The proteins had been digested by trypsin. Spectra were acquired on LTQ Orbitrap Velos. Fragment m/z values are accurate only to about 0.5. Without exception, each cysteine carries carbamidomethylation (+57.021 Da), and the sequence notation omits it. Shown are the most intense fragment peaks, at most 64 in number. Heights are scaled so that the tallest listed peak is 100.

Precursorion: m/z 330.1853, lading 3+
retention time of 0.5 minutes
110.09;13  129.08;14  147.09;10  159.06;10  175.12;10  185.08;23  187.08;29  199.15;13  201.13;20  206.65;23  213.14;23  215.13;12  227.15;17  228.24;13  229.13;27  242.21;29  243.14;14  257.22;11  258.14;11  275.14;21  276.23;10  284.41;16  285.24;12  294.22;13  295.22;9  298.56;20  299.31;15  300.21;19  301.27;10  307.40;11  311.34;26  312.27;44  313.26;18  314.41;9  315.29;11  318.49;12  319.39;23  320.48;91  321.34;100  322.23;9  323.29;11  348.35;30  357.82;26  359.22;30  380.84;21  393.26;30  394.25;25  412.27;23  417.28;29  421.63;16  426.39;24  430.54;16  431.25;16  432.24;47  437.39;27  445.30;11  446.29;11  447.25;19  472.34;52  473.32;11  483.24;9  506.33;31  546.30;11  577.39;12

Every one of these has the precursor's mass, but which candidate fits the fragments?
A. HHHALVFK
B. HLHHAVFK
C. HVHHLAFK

Result: A, HHHALVFK.

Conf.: 99%
Peak assignments: y4 506.33 | y3 393.26 | b6++ 348.35 | b4++ 242.21 | y6++ 357.82 | y7++ 426.39 | b3 412.27 | b2 275.14 | y2 294.22 | imm. H 110.09 | y5 577.39 | y1 147.09 | b4 483.24